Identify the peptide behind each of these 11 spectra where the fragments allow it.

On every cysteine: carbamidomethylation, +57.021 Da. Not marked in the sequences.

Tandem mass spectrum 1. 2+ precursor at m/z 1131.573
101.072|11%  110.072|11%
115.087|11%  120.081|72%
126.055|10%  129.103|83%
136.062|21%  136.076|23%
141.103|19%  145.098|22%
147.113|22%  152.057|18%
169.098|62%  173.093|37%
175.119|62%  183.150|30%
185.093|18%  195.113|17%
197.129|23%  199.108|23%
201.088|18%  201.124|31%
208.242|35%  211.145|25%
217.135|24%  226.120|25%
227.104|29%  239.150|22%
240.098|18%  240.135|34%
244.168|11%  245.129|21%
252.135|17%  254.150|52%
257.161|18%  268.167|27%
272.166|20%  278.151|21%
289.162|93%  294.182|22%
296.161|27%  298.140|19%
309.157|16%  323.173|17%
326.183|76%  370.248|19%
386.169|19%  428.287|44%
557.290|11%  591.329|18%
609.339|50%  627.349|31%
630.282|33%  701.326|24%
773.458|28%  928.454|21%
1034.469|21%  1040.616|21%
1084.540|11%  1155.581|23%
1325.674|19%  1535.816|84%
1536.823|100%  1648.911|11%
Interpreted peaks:
  175.119 y1
  289.162 y2
  630.282 y5
  701.326 y6
  928.454 y8
  1084.540 y10
  1155.581 y11
  1325.674 y13
  1535.816 y15
  1648.911 y16
  386.169 b4-H3PO4
  627.349 b6-H3PO4
  268.167 PLG internal
  298.140 APE internal
  370.248 QKL internal
  101.072 imm(Q)
  1536.823 y15 isotope
Candidate: T(+79.97)SSQKLPLGLAGVLNAPEDNR at M+2
Posterior probability: 80%
Runners-up: TSS(+79.97)QKLPLGLAGVLNAPEDNR at M+2, 10%; TS(+79.97)SQKLPLGLAGVLNAPEDNR at M+2, 10%
The fragments leave the site open.
Source protein: BHLH domain-containing protein (NCU02957, V5IRG9)

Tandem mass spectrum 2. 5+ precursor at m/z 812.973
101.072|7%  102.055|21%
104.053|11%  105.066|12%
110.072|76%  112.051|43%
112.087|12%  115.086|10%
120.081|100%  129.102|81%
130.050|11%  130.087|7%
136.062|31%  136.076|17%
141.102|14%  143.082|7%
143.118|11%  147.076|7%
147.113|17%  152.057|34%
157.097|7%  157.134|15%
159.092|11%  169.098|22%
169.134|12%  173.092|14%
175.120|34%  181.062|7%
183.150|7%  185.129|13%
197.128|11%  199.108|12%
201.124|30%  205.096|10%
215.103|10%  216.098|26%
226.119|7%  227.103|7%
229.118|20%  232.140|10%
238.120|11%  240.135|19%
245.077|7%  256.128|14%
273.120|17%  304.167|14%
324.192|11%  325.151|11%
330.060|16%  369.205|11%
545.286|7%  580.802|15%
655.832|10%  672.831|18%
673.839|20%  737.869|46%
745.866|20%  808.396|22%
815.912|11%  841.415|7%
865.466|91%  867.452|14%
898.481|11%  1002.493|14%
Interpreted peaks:
  175.120 y1
  232.140 y2
  369.205 y3
  865.466 y9
  580.802 y12²⁺
  673.839 y13²⁺
  737.869 y15²⁺
  815.912 y17²⁺
  841.415 y26³⁺
  173.092 b3²⁺
  240.135 b2-H2O
  102.055 imm(E)
  104.053 imm(M)
  110.072 imm(H)
  112.087 imm(R-NH3)
  120.081 imm(F)
  159.092 imm(W)
Candidate: KESFASTSM(+15.99)S(+79.97)PTTSHPSTPAVDSGVGAWGTHPAASAVHGR at M+1
Posterior probability: 30%
Runners-up: KESFAS(+79.97)TSM(+15.99)SPTTSHPSTPAVDSGVGAWGTHPAASAVHGR at M+1, 10%; KES(+79.97)FASTSM(+15.99)SPTTSHPSTPAVDSGVGAWGTHPAASAVHGR at M+1, 10%; KESFASTSM(+15.99)SPTTSHPST(+79.97)PAVDSGVGAWGTHPAASAVHGR at M+1, 10%; other, 40%
The fragments leave the site open.

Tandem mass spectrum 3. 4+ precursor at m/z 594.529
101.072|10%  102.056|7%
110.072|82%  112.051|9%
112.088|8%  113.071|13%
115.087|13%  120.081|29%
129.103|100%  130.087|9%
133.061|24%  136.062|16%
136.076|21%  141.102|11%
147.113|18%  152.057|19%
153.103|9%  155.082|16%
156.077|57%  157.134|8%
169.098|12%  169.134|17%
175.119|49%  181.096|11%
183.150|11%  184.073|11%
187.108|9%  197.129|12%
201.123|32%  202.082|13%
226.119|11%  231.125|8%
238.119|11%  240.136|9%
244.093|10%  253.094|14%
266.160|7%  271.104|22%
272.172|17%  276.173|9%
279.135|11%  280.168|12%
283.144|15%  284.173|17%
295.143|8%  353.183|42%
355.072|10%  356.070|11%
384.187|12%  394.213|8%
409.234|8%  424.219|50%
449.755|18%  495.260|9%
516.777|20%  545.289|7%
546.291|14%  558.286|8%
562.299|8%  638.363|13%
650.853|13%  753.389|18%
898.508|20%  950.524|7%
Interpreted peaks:
  175.119 y1
  272.172 y2
  409.234 y3
  546.291 y4
  898.508 y8
  449.755 y8²⁺
  244.093 b2
  101.072 imm(Q)
  110.072 imm(H)
  112.088 imm(R-NH3)
Candidate: DQQSQHM(+15.99)IPQS(+79.97)VPAALHHPR at M+2
Posterior probability: 40%
Runners-up: DQQS(+79.97)QHM(+15.99)IPQSVPAALHHPR at M+2, 35%; other, 25%
The fragments leave the site open.

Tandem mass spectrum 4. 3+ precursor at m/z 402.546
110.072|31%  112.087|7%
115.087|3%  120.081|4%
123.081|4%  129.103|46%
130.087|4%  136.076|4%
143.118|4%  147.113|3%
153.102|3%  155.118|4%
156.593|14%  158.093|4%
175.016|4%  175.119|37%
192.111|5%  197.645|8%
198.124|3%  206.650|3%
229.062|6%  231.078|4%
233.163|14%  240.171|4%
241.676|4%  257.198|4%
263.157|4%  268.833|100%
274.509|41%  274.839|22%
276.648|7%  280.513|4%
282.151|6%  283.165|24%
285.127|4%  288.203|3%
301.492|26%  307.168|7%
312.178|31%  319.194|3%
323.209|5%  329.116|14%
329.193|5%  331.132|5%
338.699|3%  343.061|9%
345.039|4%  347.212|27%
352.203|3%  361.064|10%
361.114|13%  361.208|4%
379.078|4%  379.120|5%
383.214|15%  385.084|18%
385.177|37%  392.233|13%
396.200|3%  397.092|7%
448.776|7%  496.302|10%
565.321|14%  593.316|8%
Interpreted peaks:
  175.119 y1
  312.178 y2
  156.593 y2²⁺
  383.214 y3
  192.111 y3²⁺
  496.302 y4
  158.093 b3²⁺
  110.072 imm(H)
  112.087 imm(R-NH3)
Candidate: GRTTIT(+79.97)IAHR
Posterior probability: 55%
Runners-up: GRTT(+79.97)ITIAHR, 15%; GRT(+79.97)TITIAHR, 10%; other, 20%
The fragments leave the site open.
Source protein: Multidrug resistance protein MDR (NCU07546, Q7RVS1)

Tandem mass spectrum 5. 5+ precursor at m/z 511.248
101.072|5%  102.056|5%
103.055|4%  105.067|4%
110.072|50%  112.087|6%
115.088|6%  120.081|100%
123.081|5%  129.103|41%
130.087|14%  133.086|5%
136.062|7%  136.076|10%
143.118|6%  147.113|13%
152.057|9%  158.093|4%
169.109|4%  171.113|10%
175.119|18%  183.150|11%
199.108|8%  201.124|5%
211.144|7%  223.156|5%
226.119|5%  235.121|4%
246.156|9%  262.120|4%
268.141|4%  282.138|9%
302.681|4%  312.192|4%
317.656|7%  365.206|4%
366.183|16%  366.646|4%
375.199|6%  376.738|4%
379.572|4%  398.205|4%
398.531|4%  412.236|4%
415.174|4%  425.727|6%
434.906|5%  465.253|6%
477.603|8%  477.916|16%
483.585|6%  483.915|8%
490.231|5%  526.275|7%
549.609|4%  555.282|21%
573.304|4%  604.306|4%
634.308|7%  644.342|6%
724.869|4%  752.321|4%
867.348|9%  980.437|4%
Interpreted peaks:
  147.113 y1
  199.108 b2
  312.192 b3
  573.304 b5
  644.342 b6
  129.103 y1-H2O
  130.087 y1-NH3
  724.869 y14-H3PO4²⁺
  171.113 a2
  101.072 imm(Q)
  110.072 imm(H)
  112.087 imm(R-NH3)
  120.081 imm(F)
Candidate: TPLFNAFSQARPDS(+79.97)GHGRPTTSK
Posterior probability: 75%
Runners-up: other, 25%

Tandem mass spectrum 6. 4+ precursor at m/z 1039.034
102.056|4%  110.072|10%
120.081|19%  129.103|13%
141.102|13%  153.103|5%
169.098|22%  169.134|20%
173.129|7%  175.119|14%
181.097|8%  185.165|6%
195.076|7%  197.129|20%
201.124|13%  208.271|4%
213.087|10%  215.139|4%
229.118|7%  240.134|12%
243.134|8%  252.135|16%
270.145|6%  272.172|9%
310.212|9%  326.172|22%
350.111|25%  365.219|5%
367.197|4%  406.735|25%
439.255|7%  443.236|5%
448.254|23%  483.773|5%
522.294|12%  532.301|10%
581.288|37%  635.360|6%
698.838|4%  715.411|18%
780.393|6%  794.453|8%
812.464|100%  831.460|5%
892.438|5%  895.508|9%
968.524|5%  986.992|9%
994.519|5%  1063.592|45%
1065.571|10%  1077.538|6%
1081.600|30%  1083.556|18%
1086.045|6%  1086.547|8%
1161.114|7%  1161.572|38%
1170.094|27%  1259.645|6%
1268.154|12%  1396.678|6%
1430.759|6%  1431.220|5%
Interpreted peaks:
  175.119 y1
  715.411 y7
  812.464 y8
  406.735 y8²⁺
  1161.572 y11
  581.288 y11²⁺
  831.460 b7
  968.524 b8
  1083.556 b9
  1396.678 b12
  698.838 b12²⁺
  986.992 b18²⁺
  1086.045 b20²⁺
  1170.094 b22²⁺
  780.393 b22³⁺
  1268.154 b24²⁺
  794.453 y8-H2O
  895.508 y9-H3PO4
  448.254 y9-H3PO4²⁺
  483.773 y10-H3PO4²⁺
  1063.592 y11-H3PO4
  532.301 y11-H3PO4²⁺
  240.134 b2-H2O
  1077.538 b20-NH3²⁺
  1259.645 b24-NH3²⁺
  1431.220 b27-NH3²⁺
  102.056 a1
  141.102 PA-CO internal
  169.098 PA internal
  169.134 PV-CO internal
  173.129 IS-CO internal
  197.129 PV internal
  201.124 IS internal
  213.087 DP internal
  215.139 TI internal
  229.118 DL internal
  243.134 IE internal
  252.135 APT-H2O internal
  270.145 APT internal
  310.212 PVI internal
  350.111 PAT(+79.97) internal
  365.219 PAPV internal
  367.197 APTP internal
  439.255 PVIE internal
  110.072 imm(H)
  120.081 imm(F)
  1086.547 b20²⁺ isotope
Candidate: EKVDLFVHDPSEPAISHAPTPAPVIETIPAT(+79.97)PPASSVVR at M+1
Posterior probability: 90%
Runners-up: n/a
Chemical formula: C184H292N47O60P
Source protein: Mitochondrial ribosomal protein subunit S4 (NCU10311, A7UXE7)

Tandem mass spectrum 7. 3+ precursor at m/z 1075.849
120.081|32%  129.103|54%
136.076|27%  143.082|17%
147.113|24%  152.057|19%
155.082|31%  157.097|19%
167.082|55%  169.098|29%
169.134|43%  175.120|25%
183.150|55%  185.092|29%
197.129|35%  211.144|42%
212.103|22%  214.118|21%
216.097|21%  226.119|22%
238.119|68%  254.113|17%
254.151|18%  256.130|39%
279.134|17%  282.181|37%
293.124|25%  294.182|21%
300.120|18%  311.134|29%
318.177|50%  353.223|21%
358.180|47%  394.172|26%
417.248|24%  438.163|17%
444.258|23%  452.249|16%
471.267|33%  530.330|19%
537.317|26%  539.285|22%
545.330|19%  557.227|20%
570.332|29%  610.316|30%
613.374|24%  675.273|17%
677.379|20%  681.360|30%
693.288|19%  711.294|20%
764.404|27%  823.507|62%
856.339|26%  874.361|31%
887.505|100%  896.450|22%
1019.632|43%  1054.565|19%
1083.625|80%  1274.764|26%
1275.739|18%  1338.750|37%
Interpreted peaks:
  147.113 y1
  318.177 y3
  417.248 y4
  530.330 y5
  887.505 y8
  444.258 y8²⁺
  1083.625 y10
  1338.750 y13
  129.103 y1-H2O
  823.507 y8-CH4SO
  1019.632 y10-CH4SO
  300.120 b3-H2O
  238.119 PSA-H2O internal
  256.130 PSA internal
  282.181 PLA internal
  294.182 PVP internal
  358.180 PIM(+15.99) internal
  452.249 PSAPV internal
  471.267 PIM(+15.99)L internal
  539.285 PGSSPL internal
  570.332 PIM(+15.99)LV internal
  136.076 imm(Y)
Candidate: ESTSS(+79.97)PSAYPGSSPLAATNPSAPVPIM(+15.99)LVGNK at M+2
Posterior probability: 25%
Runners-up: ESTSSPS(+79.97)AYPGSSPLAATNPSAPVPIM(+15.99)LVGNK at M+2, 10%; ESTSSPSAYPGSS(+79.97)PLAATNPSAPVPIM(+15.99)LVGNK at M+2, 10%; other, 55%
The fragments leave the site open.

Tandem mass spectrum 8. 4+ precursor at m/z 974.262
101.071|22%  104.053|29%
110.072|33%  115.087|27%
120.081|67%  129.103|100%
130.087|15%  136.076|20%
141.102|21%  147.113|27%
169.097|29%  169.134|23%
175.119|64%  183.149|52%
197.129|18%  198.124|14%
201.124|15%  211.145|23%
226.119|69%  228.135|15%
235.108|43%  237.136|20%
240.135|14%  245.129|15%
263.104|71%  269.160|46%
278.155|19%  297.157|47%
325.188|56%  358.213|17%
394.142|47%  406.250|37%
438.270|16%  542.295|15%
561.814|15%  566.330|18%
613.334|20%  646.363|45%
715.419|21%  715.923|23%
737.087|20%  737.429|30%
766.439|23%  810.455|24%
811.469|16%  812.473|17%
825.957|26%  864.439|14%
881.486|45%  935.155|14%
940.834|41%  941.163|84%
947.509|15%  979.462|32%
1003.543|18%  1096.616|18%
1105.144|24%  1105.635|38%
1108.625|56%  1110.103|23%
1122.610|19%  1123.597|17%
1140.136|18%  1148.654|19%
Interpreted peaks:
  147.113 y1
  278.155 y2
  646.363 y6
  825.957 y17²⁺
  1003.543 y20²⁺
  1108.625 y22²⁺
  979.462 b9
  129.103 y1-H2O
  130.087 y1-NH3
  613.334 y13-H2O²⁺
  269.160 b3-H3PO4
  810.455 b8-H3PO4
  881.486 b9-H3PO4
  297.157 APQ internal
  325.188 PIN internal
  358.213 PFL internal
  438.270 PINL internal
  566.330 PINLQ internal
  101.071 imm(Q)
  104.053 imm(M)
  120.081 imm(F)
Candidate: S(+79.97)AKPSPFLAPQASGSAVPINLQPGRPGIASPATPASLMK at M+2
Posterior probability: 40%
Runners-up: SAKPS(+79.97)PFLAPQASGSAVPINLQPGRPGIASPATPASLMK at M+2, 20%; other, 40%
The fragments leave the site open.

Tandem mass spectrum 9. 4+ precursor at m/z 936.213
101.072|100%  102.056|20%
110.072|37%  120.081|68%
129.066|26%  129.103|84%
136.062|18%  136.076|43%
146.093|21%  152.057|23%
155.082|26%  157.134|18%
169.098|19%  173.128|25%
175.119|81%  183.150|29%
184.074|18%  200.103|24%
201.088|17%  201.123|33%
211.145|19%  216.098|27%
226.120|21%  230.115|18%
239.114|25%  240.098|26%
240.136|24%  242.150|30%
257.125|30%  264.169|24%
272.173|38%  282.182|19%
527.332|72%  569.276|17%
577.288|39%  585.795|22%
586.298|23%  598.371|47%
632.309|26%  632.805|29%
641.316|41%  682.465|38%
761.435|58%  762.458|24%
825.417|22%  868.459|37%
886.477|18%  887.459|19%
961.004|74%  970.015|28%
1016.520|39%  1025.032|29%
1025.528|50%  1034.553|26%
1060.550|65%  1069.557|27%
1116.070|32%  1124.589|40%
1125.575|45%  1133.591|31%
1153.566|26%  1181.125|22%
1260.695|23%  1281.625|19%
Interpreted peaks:
  175.119 y1
  527.332 y5
  264.169 y5²⁺
  598.371 y6
  761.435 y7
  1260.695 y12
  201.123 b2
  1153.566 b10
  577.288 b10²⁺
  1281.625 b11
  641.316 b11²⁺
  868.459 y16-H3PO4²⁺
  961.004 y18-H3PO4²⁺
  1025.032 y19-H3PO4²⁺
  1060.550 y20-H3PO4²⁺
  1124.589 y21-H3PO4²⁺
  1181.125 y22-H3PO4²⁺
  632.309 b11-H2O²⁺
  632.805 b11-NH3²⁺
  173.128 a2
  1125.575 a10
  169.098 AP internal
  183.150 PI-CO internal
  200.103 QA internal
  211.145 PI internal
  216.098 SQ internal
  230.115 QT internal
  239.114 TH internal
  242.150 QI internal
  257.125 QQ internal
  282.182 API internal
  101.072 imm(Q)
  110.072 imm(H)
  136.076 imm(Y)
  1025.528 y19-H3PO4²⁺ isotope
Candidate: LSQQTTHTQQQIQAQGQS(+79.97)YSRPTSTLYAPIAAR at M+2
Posterior probability: 45%
Runners-up: LSQQTTHTQQQIQAQGQSYS(+79.97)RPTSTLYAPIAAR at M+2, 30%; LSQQTTHTQQQIQAQGQSYSRPTS(+79.97)TLYAPIAAR at M+2, 5%; LSQQTTHTQQQIQAQGQSYSRPTST(+79.97)LYAPIAAR at M+2, 5%; other, 15%
The fragments leave the site open.
Source protein: MAP kinase activator (NCU06593, Q7S9S2)

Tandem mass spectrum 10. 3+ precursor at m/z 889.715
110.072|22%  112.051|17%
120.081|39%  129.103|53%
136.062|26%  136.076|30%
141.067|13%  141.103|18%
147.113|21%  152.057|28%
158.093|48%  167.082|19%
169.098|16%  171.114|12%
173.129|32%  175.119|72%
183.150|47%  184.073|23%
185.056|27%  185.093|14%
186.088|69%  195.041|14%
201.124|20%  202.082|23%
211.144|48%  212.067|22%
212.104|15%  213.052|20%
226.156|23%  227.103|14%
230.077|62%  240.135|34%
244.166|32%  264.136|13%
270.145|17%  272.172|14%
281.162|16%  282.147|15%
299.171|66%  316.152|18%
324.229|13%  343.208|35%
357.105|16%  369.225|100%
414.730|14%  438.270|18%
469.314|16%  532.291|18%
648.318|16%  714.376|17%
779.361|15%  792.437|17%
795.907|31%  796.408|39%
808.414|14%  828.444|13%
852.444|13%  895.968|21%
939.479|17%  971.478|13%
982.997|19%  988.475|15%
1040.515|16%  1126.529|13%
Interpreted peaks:
  175.119 y1
  272.172 y2
  369.225 y3
  779.361 y6
  988.475 y17²⁺
  230.077 b2
  158.093 y1-NH3
  828.444 y7-H3PO4
  414.730 y7-H3PO4²⁺
  714.376 y13-H3PO4²⁺
  795.907 y14-H3PO4²⁺
  852.444 y15-H3PO4²⁺
  895.968 y16-H3PO4²⁺
  939.479 y17-H3PO4²⁺
  982.997 y18-H3PO4²⁺
  1040.515 y19-H3PO4²⁺
  1126.529 y21-H3PO4²⁺
  212.067 b2-H2O
  213.052 b2-NH3
  357.105 b4-NH3
  202.082 a2
  120.081 imm(F)
  136.076 imm(Y)
  796.408 y14-H3PO4²⁺ isotope
Candidate: DNSGDDSSSIYNASIVDFSRS(+79.97)PPR at M+1
Posterior probability: 80%
Runners-up: DNSGDDSSSIYNASIVDFS(+79.97)RSPPR at M+1, 15%
The fragments leave the site open.
Source protein: Uncharacterized protein (NCU00459, U9W3D4)

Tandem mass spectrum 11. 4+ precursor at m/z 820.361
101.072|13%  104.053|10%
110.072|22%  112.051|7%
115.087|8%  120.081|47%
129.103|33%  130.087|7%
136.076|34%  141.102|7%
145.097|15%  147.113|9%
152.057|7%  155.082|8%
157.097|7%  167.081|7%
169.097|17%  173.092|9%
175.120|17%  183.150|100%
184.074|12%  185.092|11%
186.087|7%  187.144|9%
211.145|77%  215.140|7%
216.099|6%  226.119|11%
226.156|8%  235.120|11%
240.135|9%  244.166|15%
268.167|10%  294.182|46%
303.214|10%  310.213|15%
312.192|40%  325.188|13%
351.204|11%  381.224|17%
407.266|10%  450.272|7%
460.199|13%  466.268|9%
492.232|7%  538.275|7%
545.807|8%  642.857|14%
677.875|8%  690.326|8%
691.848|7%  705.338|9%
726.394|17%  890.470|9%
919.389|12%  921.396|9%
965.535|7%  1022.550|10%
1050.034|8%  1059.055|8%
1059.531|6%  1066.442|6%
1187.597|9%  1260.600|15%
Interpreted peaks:
  147.113 y1
  381.224 y3
  726.394 y6
  965.535 y9
  1022.550 y10
  705.338 y20³⁺
  129.103 y1-H2O
  130.087 y1-NH3
  690.326 b6-H3PO4
  919.389 b8-H3PO4
  460.199 b8-H3PO4²⁺
  1066.442 b9-H3PO4
  226.119 GPA internal
  240.135 PAA internal
  325.188 PIN internal
  104.053 imm(M)
  110.072 imm(H)
  120.081 imm(F)
  136.076 imm(Y)
Candidate: RTYAS(+79.97)ENDM(+15.99)PSEGSYPINFGPAAPFTPHK at M+1
Posterior probability: 55%
Runners-up: RT(+79.97)YASENDM(+15.99)PSEGSYPINFGPAAPFTPHK at M+1, 25%; RT(+79.97)YASENDM(+15.99)PSEGSYPIN(+0.98)FGPAAPFTPHK, 5%
Source protein: Proteophosphoglycan 5 (NCU06223, Q7SBT2)

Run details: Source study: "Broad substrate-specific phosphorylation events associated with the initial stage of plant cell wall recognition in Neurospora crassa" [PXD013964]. Sample origin: Neurospora crassa. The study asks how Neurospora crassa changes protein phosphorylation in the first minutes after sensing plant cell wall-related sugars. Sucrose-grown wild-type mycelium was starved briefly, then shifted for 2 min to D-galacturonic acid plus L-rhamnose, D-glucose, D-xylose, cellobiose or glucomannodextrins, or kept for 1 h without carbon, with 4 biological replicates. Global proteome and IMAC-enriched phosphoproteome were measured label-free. The digesting enzyme was trypsin. Instrument | Q Exactive.